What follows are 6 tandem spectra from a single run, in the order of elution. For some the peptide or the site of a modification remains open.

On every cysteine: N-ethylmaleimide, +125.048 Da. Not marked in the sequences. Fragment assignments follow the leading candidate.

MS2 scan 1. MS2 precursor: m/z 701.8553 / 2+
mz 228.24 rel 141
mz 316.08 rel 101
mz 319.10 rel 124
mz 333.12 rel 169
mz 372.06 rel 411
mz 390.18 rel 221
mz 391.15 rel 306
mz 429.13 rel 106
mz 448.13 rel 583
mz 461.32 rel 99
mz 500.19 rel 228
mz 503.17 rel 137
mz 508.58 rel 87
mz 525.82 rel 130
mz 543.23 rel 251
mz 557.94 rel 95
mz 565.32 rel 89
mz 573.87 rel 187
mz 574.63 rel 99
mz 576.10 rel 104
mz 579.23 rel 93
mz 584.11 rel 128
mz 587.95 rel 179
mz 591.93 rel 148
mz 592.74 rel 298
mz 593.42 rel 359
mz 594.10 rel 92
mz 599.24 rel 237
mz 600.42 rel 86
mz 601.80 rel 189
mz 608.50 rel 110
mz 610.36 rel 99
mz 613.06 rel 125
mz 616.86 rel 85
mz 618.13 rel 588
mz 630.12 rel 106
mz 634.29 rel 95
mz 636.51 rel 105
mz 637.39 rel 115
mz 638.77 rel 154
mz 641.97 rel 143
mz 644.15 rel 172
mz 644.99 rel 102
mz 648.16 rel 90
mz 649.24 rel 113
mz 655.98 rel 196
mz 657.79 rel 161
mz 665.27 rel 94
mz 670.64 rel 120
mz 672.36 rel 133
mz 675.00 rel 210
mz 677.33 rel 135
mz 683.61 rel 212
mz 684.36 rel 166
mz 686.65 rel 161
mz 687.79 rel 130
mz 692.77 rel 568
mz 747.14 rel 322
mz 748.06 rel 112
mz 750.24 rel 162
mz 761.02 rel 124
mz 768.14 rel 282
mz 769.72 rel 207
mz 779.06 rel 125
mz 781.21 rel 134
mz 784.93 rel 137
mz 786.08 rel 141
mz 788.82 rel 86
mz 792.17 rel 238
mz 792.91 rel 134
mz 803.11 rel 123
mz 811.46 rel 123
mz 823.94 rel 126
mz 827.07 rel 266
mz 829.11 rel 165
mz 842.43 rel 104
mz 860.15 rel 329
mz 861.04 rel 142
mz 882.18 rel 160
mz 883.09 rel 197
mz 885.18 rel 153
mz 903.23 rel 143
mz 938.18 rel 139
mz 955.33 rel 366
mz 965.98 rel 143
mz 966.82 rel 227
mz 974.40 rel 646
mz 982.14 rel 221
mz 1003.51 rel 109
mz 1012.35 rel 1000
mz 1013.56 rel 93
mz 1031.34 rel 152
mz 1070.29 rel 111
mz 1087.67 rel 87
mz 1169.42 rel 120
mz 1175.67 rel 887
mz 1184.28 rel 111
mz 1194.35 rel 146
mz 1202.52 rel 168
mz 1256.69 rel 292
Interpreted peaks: 319.10 -> y3, 390.18 -> y4, 503.17 -> y5, 792.17 -> y8, 955.33 -> y9, 1012.35 -> y10, 1175.67 -> y11, 228.24 -> b2, 391.15 -> b3, 448.13 -> b4, 594.10 -> b5-NH3, 692.77 -> precursor-H2O^2
Likeliest peptide: NLYGYSMAIATAK [very high]
Chemical formula: C63H99N15O19S
Error: -0.1 ppm
Backbone bonds with an ion: 7 of 12
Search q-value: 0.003
From protein: Sucrase-isomaltase, intestinal (Mgam, A0A571BF69)
Specificity: one end was not made by the enzyme

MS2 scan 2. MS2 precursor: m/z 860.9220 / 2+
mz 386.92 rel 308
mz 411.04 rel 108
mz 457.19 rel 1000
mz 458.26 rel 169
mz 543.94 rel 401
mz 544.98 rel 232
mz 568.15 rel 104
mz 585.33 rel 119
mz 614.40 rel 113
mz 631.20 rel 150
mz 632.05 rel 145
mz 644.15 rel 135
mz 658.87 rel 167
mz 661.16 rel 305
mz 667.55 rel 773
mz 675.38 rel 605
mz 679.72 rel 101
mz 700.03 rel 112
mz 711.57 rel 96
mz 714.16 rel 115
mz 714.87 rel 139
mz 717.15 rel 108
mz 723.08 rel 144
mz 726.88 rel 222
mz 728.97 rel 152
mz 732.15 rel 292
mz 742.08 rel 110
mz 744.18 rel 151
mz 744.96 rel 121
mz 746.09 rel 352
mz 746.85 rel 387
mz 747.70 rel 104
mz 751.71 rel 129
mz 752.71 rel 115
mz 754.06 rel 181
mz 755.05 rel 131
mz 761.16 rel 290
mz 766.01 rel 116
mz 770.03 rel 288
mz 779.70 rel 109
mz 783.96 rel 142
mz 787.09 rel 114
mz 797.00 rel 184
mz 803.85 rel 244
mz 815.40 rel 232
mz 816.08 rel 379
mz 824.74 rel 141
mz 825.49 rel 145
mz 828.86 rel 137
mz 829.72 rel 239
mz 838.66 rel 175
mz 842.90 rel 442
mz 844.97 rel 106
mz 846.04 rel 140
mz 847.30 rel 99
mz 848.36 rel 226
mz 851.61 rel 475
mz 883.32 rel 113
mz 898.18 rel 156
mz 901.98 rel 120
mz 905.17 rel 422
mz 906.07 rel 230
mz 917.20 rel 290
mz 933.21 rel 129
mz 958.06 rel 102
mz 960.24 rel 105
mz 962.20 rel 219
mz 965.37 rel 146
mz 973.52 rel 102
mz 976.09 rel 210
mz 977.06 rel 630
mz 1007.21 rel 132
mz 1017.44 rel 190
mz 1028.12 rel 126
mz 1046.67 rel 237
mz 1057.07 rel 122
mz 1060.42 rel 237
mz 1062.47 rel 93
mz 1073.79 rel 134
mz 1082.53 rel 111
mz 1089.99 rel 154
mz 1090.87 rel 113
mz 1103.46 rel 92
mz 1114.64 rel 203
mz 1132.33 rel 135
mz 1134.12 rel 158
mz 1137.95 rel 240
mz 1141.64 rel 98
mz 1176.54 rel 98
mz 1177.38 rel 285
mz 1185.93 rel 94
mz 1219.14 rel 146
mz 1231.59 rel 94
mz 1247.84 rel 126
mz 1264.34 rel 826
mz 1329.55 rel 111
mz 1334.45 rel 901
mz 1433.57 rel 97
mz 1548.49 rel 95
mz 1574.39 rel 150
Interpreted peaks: 457.19 -> y4, 543.94 -> y5, 675.38 -> y6, 905.17 -> y8, 976.09 -> y9, 667.55 -> y12^2, 386.92 -> b4, 631.20 -> b6, 744.18 -> b7, 815.40 -> b8, 1176.54 -> b11, 898.18 -> b9-H2O, 851.61 -> precursor-H2O^2, 458.26 -> y4 M+1, 906.07 -> y8 M+1
Likeliest peptide: SAVEPFIATEMSPANR as its M+1 isotope [very high]
Chemical formula: C74H118N20O25S
Backbone bonds with an ion: 7 of 15
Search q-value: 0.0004

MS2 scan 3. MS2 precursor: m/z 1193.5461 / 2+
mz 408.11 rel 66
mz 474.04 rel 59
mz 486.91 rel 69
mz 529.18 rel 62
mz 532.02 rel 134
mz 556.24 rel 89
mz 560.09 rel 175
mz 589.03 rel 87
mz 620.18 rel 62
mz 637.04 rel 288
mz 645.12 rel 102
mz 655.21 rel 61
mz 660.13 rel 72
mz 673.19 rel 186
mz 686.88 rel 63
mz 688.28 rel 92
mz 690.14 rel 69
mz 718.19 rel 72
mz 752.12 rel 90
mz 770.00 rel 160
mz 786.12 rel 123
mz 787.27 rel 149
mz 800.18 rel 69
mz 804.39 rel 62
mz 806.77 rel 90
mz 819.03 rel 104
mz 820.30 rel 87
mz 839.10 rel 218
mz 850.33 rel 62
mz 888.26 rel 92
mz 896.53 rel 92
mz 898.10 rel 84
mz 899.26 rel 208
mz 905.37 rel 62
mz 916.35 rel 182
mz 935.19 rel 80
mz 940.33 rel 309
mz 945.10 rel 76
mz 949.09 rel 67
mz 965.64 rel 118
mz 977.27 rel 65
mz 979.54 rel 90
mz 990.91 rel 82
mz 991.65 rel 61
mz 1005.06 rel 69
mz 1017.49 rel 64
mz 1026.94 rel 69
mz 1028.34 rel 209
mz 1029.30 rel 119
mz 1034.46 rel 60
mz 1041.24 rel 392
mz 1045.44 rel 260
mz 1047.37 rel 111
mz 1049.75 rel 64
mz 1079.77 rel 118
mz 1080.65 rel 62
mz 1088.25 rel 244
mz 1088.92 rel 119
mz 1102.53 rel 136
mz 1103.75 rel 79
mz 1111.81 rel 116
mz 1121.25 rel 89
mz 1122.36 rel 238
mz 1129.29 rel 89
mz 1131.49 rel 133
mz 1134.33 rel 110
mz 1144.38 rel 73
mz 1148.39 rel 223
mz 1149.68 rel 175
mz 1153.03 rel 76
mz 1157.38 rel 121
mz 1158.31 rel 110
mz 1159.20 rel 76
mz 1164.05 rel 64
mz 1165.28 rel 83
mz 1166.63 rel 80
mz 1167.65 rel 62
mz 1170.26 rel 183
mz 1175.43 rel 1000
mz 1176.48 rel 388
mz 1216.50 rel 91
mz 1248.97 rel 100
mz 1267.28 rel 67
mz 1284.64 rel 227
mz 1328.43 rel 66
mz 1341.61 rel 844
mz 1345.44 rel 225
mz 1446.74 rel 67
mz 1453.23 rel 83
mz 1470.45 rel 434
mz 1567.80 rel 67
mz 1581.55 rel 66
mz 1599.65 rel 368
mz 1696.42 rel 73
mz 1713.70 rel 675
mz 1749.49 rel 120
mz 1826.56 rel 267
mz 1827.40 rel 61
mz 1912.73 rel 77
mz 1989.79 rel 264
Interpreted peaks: 474.04 -> y5, 637.04 -> y6, 752.12 -> y7, 839.10 -> y8, 940.33 -> y9, 1041.24 -> y10, 1170.26 -> y11, 1284.64 -> y12, 1341.61 -> y13, 1470.45 -> y14, 1599.65 -> y15, 800.18 -> y15^2, 1713.70 -> y16, 1826.56 -> y17, 1989.79 -> y18, 1088.25 -> y19^2, 560.09 -> b4, 673.19 -> b5, 787.27 -> b6, 916.35 -> b7, 1045.44 -> b8, 1102.53 -> b9, 1216.50 -> b10, 1345.44 -> b11, 1446.74 -> b12, 1749.49 -> b15, 1912.73 -> b16, 620.18 -> y6-NH3, 1267.28 -> y12-NH3, 1581.55 -> y15-H2O, 1696.42 -> y16-NH3, 655.21 -> b5-H2O, 898.10 -> b7-H2O, 899.26 -> b7-NH3, 1028.34 -> b8-NH3, 1328.43 -> b11-NH3, 532.02 -> a4, 645.12 -> a5, 888.26 -> a7, 1017.49 -> a8, 1029.30 -> b8-NH3 M+1, 1827.40 -> y17 M+1
Likeliest peptide: PLWYLNEEGNETTSDYNAAAK [very high]
Chemical formula: C105H152N26O38
Error: +0.7 ppm
Backbone bonds with an ion: 15 of 20
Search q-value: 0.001

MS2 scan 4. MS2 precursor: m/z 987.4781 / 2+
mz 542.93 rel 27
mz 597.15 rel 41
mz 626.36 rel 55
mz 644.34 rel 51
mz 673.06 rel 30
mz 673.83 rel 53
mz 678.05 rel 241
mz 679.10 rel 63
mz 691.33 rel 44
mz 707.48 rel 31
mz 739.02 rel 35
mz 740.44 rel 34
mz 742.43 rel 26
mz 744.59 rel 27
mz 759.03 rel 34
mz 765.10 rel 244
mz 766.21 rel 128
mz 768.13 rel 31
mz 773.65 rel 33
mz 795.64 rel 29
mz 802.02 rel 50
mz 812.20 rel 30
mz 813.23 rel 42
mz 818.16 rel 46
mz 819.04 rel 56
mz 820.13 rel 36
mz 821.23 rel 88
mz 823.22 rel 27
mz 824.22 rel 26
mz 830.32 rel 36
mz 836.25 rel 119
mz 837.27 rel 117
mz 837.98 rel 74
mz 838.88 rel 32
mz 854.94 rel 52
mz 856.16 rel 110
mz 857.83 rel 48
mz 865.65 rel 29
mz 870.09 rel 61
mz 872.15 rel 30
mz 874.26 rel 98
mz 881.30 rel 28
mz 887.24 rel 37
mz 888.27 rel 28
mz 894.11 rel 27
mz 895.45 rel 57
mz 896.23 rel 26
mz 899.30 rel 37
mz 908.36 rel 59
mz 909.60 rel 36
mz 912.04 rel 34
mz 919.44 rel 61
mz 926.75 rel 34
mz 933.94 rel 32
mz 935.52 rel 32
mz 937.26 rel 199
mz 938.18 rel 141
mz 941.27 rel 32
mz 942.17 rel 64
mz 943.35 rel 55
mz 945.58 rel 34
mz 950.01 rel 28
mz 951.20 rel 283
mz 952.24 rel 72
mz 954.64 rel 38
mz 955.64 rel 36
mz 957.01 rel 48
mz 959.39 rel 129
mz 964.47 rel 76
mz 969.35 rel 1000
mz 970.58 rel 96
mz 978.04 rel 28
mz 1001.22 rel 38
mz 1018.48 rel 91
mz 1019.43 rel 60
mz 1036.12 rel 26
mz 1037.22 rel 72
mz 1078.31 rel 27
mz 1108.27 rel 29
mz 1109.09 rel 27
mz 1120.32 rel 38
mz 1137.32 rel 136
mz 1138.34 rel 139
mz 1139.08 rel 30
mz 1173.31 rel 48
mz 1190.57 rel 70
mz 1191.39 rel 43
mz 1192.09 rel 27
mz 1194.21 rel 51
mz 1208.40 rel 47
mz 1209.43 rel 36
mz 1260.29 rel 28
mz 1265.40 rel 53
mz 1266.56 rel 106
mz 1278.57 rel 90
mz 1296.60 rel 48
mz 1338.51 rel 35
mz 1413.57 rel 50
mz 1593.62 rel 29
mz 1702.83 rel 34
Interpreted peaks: 678.05 -> y6, 765.10 -> y7, 836.25 -> y8, 937.26 -> y9, 1137.32 -> y11, 1208.40 -> y12, 1265.40 -> y13, 1037.22 -> b10, 1138.34 -> b11, 818.16 -> y8-H2O, 1278.57 -> b13-H2O, 1593.62 -> b16-H2O, 679.10 -> y6 M+1
Likeliest peptide: SIMQ[+0.9840]TFGATVTASPSMSTR [high]
Chemical formula: C82H136N22O30S2
Error: +9.2 ppm
Backbone bonds with an ion: 7 of 18

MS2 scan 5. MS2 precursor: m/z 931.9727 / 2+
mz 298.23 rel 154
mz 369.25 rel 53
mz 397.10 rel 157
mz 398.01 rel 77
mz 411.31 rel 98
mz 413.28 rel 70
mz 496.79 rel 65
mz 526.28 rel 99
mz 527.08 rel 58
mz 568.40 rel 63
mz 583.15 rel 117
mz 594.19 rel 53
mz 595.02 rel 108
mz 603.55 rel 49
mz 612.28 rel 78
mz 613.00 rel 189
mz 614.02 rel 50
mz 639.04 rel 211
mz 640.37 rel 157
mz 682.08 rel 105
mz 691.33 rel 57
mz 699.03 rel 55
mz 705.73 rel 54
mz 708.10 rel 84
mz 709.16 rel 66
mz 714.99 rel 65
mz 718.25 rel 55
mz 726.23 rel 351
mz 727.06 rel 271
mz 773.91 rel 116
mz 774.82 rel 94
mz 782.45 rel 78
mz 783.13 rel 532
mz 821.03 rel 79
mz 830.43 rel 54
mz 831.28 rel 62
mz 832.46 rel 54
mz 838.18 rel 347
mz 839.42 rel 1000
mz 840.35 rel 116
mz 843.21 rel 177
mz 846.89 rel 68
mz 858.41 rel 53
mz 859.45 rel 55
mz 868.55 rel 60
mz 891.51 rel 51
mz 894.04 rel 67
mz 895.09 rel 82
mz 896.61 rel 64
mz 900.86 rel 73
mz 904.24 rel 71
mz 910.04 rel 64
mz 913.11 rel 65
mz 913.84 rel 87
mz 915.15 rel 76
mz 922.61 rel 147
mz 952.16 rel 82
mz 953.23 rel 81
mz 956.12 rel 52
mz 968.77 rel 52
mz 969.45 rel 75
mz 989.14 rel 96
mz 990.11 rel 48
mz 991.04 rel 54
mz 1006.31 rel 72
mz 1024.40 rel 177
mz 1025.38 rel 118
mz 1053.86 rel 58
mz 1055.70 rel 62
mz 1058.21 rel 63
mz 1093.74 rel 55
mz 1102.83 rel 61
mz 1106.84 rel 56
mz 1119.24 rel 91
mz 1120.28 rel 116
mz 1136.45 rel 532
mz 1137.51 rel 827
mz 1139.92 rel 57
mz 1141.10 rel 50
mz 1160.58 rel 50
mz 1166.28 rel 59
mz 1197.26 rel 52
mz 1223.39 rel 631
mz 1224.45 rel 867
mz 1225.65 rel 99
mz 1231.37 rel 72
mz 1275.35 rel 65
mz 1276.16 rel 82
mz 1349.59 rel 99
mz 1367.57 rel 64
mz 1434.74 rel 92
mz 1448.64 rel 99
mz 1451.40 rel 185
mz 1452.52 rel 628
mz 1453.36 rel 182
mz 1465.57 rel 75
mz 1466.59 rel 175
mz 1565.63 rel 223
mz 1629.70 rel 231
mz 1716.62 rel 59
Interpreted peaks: 397.10 -> y3, 583.15 -> y5, 640.37 -> y6, 838.18 -> y8, 952.16 -> y9, 1136.45 -> y11, 1223.39 -> y12, 612.28 -> y12^2, 1451.40 -> y13, 783.13 -> y14^2, 839.42 -> y15^2, 298.23 -> b3, 411.31 -> b4, 639.04 -> b5, 726.23 -> b6, 1024.40 -> b9, 1465.57 -> b14, 773.91 -> y14-H2O^2, 708.10 -> b6-H2O, 1006.31 -> b9-H2O, 1349.59 -> b13-NH3, 1448.64 -> b14-NH3, 922.61 -> precursor-H2O^2, 1025.38 -> b9 M+1
Likeliest peptide: ALILCSPSNPTGSVYSK as its M+1 isotope [moderate]; alternatively ALILCSPSN[+0.9840]PTGSVYSK [very low]
The extra dalton could be deamidation or an isotope peak.

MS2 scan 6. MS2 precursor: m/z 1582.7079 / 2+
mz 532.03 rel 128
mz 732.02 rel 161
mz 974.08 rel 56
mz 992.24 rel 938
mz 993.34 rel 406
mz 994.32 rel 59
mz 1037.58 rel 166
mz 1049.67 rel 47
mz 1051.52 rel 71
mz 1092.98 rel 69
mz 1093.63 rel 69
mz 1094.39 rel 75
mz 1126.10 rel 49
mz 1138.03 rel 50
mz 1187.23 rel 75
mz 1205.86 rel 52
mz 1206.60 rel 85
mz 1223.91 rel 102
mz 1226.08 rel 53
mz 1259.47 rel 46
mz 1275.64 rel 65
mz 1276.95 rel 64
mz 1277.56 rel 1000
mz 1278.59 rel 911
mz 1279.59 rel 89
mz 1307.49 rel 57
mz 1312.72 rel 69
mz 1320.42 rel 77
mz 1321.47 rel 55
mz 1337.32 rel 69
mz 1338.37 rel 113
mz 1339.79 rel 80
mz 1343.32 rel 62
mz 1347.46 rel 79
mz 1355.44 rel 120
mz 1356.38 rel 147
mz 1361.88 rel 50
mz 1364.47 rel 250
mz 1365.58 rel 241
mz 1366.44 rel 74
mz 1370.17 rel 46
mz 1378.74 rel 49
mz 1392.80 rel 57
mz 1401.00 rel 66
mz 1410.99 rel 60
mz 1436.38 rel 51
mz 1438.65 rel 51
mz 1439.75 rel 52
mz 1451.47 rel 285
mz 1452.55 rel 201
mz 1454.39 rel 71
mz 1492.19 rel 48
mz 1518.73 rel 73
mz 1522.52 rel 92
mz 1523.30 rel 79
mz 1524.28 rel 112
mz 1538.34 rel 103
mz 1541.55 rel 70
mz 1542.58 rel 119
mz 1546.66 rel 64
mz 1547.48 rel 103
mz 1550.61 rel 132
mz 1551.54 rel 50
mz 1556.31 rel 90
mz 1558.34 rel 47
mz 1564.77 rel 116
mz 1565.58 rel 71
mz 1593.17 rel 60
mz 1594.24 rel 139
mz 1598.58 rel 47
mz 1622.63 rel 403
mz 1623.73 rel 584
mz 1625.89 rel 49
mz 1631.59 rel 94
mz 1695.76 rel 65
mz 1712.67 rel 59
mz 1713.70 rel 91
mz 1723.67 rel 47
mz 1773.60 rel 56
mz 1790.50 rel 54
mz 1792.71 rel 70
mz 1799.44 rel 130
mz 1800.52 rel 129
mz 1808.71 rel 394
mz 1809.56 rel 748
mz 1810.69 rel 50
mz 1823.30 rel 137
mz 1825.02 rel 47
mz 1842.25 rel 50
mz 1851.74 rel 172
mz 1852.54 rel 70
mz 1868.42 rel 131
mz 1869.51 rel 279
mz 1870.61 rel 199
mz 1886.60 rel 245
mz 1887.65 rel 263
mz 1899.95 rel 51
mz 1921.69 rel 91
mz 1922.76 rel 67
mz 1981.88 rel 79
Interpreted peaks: 532.03 -> y5, 732.02 -> y7, 992.24 -> y9, 1277.56 -> y12, 1364.47 -> y13, 1451.47 -> y14, 1622.63 -> y16, 1808.71 -> y17, 1921.69 -> y18, 1276.95 -> y24^2, 1981.88 -> b18, 1259.47 -> y12-H2O, 1347.46 -> y13-NH3, 1547.48 -> y15-H2O, 1522.52 -> b13-NH3, 993.34 -> y9 M+1, 1278.59 -> y12 M+1, 1365.58 -> y13 M+1, 1452.55 -> y14 M+1, 1922.76 -> y18 M+1
Likeliest peptide: M[+15.9949]YIANATGCSSIWGNSSPSTPYTVDANGR as its M+3 isotope [moderate]; alternatively M[+15.9949]YIAN[+0.9840]ATGCSSIWGNSSPSTPYTVDANGR as its M+2 isotope [very low]
The extra dalton could be deamidation or an isotope peak.

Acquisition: The protein sample was treated with trypsin for digestion. Mass spectrometer Orbitrap Fusion Lumos, fragmentation CID. Fragment tolerance: 0.5 m/z.